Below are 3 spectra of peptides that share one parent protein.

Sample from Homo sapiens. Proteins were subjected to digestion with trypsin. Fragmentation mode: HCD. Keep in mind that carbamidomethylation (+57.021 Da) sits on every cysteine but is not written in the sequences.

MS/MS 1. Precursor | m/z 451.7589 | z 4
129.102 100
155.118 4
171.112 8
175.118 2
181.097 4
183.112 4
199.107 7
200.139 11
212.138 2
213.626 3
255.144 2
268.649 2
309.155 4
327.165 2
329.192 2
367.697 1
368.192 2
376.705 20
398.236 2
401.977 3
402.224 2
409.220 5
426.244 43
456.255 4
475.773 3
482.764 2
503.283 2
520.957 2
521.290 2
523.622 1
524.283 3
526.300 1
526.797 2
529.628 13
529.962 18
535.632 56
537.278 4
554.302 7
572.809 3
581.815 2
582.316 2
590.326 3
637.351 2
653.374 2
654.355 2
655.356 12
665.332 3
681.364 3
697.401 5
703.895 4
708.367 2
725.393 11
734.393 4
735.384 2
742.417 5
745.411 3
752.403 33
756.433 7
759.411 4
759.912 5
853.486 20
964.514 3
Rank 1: AKPTTRPTAKPTQPGPR [0.99]
Fragment ions:
175.118 → y1 +R
329.192 → y3 +GP
426.244 → y4 +P
213.626 → y4²⁺
554.302 → y5 +Q
655.356 → y6 +T
752.403 → y7 +P
376.705 → y7²⁺
526.797 → y10²⁺ +TAK
653.374 → y12²⁺ +RP
703.895 → y13²⁺ +T
503.283 → y14³⁺ +T
535.632 → y15³⁺ +P
401.977 → y15⁴⁺
200.139 → b2 +AK
398.236 → b4 +PT
853.486 → b8
255.144 → y2-NH3
409.220 → y4-NH3
537.278 → y5-NH3
734.393 → y7-H2O
367.697 → y7-H2O²⁺
368.192 → y7-NH3²⁺
745.411 → y14-H2O²⁺
183.112 → b2-NH3
171.112 → internal PT-CO
181.097 → internal PT-H2O
199.107 → internal PT
309.155 → internal PTQ-H2O
327.165 → internal PTQ
456.255 → internal PTTR
654.355 → internal PTTRPT
402.224 → y15⁴⁺ M+1

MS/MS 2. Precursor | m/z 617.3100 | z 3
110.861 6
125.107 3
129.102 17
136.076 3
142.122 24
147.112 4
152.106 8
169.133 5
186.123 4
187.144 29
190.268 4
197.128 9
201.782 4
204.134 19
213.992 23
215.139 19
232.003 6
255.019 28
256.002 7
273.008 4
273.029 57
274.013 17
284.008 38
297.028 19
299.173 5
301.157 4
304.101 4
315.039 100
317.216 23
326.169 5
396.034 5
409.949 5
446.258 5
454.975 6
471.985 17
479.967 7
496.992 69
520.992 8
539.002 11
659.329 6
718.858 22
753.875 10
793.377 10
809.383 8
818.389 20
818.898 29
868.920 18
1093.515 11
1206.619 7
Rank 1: LTEATQLGKDSMEELGK [0.99]
Fragment ions:
147.112 → y1 +K
204.134 → y2 +G
317.216 → y3 +L
446.258 → y4 +E
793.377 → y7 +SME
1093.515 → y10 +GKD
753.875 → y14²⁺
818.389 → y15²⁺ +E
868.920 → y16²⁺ +T
215.139 → b2 +LT
129.102 → y1-H2O
186.123 → y2-H2O
809.383 → y15-H2O²⁺
197.128 → b2-H2O
326.169 → b3-H2O
187.144 → a2
299.173 → internal QLG
818.898 → y15²⁺ M+1

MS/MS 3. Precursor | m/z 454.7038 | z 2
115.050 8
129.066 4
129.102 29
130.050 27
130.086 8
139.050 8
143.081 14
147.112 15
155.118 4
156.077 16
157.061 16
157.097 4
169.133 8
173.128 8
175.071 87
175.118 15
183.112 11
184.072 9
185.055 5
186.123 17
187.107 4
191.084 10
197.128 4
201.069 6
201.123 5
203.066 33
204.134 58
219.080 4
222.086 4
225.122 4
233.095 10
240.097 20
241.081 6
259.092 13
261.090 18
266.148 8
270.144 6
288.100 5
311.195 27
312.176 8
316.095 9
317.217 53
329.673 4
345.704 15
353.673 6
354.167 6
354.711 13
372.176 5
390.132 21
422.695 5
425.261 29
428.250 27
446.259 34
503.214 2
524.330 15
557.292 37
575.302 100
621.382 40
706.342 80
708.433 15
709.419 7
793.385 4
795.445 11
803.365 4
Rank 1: DSMEELGK [0.99]
Fragment ions:
147.112 → y1 +K
204.134 → y2 +G
317.217 → y3 +L
446.259 → y4 +E
575.302 → y5 +E
706.342 → y6 +M
353.673 → y6²⁺
203.066 → b2 +DS
129.102 → y1-H2O
130.086 → y1-NH3
186.123 → y2-H2O
187.107 → y2-NH3
428.250 → y4-H2O
557.292 → y5-H2O
185.055 → b2-H2O
316.095 → b3-H2O
175.071 → a2
191.084 → internal SM-CO
201.069 → internal SM-H2O
219.080 → internal SM
233.095 → internal ME-CO
241.081 → internal EE-H2O
259.092 → internal EE
261.090 → internal ME
354.167 → internal EEL-H2O
372.176 → internal EEL
390.132 → internal MEE
503.214 → internal MEEL

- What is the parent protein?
  Fibroblast growth factor-binding protein 2 (FGFBP2, Q9BYJ0).

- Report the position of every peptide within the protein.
  LTEATQLGKDSMEELGK (158-174), DSMEELGK (167-174), AKPTTRPTAKPTQPGPR (175-191).

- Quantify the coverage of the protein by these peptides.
  34 out of 223 residues (15%).